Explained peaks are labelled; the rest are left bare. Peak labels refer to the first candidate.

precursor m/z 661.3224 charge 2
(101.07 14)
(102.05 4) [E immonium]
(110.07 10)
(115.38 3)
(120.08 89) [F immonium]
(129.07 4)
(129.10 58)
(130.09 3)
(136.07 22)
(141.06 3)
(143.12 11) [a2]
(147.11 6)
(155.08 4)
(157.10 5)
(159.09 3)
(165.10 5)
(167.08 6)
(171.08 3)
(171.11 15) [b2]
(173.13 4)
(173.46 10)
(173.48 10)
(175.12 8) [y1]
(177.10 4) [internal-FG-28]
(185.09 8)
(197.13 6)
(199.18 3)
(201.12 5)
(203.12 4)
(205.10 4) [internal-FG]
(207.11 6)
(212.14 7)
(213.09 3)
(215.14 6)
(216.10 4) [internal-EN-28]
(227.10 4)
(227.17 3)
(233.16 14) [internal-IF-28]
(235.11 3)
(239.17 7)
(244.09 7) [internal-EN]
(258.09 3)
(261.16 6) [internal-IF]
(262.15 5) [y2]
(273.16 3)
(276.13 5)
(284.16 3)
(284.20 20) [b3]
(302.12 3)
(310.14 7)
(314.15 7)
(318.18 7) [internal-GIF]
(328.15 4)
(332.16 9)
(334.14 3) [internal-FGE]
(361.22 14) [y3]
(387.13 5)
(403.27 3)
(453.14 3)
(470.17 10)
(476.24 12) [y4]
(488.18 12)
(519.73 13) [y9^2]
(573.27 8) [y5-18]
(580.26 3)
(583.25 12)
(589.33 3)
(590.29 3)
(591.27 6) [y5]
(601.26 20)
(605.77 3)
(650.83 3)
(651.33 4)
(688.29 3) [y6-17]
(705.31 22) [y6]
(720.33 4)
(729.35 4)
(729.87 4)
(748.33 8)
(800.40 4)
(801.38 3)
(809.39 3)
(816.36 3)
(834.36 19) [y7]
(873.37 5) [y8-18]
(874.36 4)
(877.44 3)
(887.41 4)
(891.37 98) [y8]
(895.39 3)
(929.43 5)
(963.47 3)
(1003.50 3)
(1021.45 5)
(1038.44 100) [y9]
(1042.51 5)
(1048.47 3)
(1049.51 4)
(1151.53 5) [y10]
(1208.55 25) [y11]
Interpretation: IGIFGENDDVSR 99%
Modifications: none
Calculated monoisotopic mass: 1320.6310 Da
Error: -0.6 ppm
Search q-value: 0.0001
Precursor neutral mass: 1320.630 Da
Order not shown by the fragments: none

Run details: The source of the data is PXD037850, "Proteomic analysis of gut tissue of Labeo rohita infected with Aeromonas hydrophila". Sample: Labeo rohita. Recorded for this sample: material: intestine tissue; treatment: vehicle (PBS injection); time: 48 hours post infection. Enzyme used for proteolysis: trypsin. Instrument and fragmentation method: Orbitrap Fusion, HCD.